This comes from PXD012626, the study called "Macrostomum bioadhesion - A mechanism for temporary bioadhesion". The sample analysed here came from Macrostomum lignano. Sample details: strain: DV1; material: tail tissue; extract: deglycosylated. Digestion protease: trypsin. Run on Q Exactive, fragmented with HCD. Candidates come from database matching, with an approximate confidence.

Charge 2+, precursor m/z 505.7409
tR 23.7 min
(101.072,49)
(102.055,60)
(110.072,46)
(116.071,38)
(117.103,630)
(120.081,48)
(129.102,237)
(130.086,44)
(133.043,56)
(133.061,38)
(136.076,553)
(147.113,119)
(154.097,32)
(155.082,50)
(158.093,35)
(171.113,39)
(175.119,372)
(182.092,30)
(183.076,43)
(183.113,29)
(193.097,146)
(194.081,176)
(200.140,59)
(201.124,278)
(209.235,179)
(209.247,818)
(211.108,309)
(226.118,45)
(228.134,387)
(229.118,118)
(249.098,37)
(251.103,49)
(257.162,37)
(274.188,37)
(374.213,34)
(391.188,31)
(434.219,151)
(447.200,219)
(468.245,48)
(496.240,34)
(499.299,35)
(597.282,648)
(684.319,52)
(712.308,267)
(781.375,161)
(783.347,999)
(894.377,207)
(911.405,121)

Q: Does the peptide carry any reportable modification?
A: Yes, the peptide carries carbamidomethylation on C6.

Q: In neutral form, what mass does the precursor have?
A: Evaluating 2 × (m/z − 1.00728) gives 1009.467 Da.

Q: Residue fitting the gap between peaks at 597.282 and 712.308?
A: The gap comes to 115.026. The residue that fits is aspartate (D), residue mass 115.027.

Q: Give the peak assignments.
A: 175.119 is y1 | 274.188 is y2 | 434.219 is y3 | 597.282 is y4 | 712.308 is y5 | 783.347 is y6 | 911.405 is y7 | 228.134 is b2 | 158.093 is y1-NH3 | 257.162 is y2-NH3 | 894.377 is y7-NH3 | 447.200 is y7-H2O^2 | 211.108 is b2-NH3 | 200.140 is a2 | 101.072 is imm(Q) | 133.043 is imm(C(cam)) | 136.076 is imm(Y)

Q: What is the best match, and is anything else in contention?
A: VQADYC(cam)VR
How sure: 99%
Runners-up: none